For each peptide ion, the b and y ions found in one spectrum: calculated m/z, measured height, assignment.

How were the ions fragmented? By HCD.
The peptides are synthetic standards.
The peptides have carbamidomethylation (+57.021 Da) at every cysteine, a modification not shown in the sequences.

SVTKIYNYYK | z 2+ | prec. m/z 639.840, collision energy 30
mz=147.113 int=34 = y_1
mz=187.108 int=41 = b_2
mz=288.155 int=9 = b_3
mz=310.176 int=44 = y_2
mz=473.239 int=41 = y_3
mz=496.266 int=7 = y_7++
mz=546.790 int=73 = y_8++
mz=596.324 int=8 = y_9++
mz=806.441 int=5 = b_7
mz=969.504 int=4 = b_8
mz=991.525 int=33 = y_7
mz=1092.572 int=100 = y_8
mz=1132.567 int=4 = b_9

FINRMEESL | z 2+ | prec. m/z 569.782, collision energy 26
mz=132.102 int=33 = y_1
mz=219.134 int=73 = y_2
mz=261.160 int=28 = b_2
mz=396.197 int=8 = b_6++
mz=460.718 int=15 = b_7++
mz=504.234 int=14 = b_8++
mz=531.304 int=9 = b_4
mz=791.387 int=43 = b_6
mz=878.404 int=100 = y_7
mz=920.429 int=99 = b_7
mz=991.488 int=11 = y_8
mz=1007.461 int=42 = b_8

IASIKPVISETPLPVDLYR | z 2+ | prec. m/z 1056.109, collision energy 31
mz=175.119 int=5 = y_1
mz=185.128 int=14 = b_2
mz=272.160 int=44 = b_3
mz=338.182 int=1 = y_2
mz=385.245 int=8 = b_4
mz=451.266 int=20 = y_3
mz=513.340 int=5 = b_5
mz=566.293 int=2 = y_4
mz=610.392 int=3 = b_6
mz=709.461 int=5 = b_7
mz=762.414 int=10 = y_6
mz=822.545 int=4 = b_8
mz=863.991 int=13 = y_15++
mz=875.499 int=1 = y_7
mz=909.577 int=1 = b_9
mz=964.049 int=3 = y_17++
mz=972.551 int=20 = y_8
mz=1073.599 int=13 = y_9
mz=1139.667 int=2 = b_11
mz=1202.642 int=6 = y_10
mz=1289.674 int=26 = y_11
mz=1349.804 int=2 = b_13
mz=1402.758 int=11 = y_12
mz=1501.826 int=5 = y_13
mz=1598.879 int=100 = y_14
mz=1660.952 int=1 = b_16
mz=1726.974 int=5 = y_15

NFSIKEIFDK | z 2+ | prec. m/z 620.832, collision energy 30
mz=147.113 int=46 = y_1
mz=262.140 int=68 = y_2
mz=390.219 int=4 = y_6++
mz=409.208 int=84 = y_3
mz=446.761 int=6 = y_7++
mz=490.266 int=13 = b_8++
mz=522.292 int=48 = y_4
mz=563.811 int=92 = y_9++
mz=590.330 int=19 = b_5
mz=651.335 int=100 = y_5
mz=719.372 int=23 = b_6
mz=779.430 int=6 = y_6
mz=832.456 int=35 = b_7
mz=892.514 int=4 = y_7
mz=979.546 int=16 = y_8
mz=1126.614 int=6 = y_9